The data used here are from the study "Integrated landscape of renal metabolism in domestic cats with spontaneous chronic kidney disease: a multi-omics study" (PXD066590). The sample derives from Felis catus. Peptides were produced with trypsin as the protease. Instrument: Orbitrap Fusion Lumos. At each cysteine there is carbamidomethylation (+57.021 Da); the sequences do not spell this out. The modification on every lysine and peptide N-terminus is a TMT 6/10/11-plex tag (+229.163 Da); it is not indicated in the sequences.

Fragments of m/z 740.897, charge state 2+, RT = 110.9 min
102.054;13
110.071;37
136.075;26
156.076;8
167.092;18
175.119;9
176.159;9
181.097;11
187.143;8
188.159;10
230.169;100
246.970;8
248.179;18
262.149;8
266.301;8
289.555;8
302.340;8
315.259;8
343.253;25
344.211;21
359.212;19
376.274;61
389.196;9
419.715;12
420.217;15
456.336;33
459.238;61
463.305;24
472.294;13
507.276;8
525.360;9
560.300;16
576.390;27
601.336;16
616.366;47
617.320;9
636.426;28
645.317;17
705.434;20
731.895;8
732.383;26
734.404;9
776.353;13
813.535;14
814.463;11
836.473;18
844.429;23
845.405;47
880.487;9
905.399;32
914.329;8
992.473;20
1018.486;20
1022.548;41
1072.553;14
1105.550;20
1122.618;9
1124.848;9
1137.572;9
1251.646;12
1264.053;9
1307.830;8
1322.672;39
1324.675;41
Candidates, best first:
#1 NDWMELSK	secure, 99%
Molecular formula: C60[13C]8H107N13[15N]2O19S
Backbone bonds with an ion: 7 of 7
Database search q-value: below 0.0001
Peak assignments: 376.274: y1; 463.305: y2; 576.390: y3; 705.434: y4; 836.473: y5; 1022.548: y6; 1137.572: y7; 344.211: b1; 459.238: b2; 645.317: b3; 776.353: b4; 905.399: b5; 1018.486: b6; 617.320: a3; 731.895: p-H2O 2+; 732.383: p-NH3 2+; 102.054: imm. E; 230.169: tag ion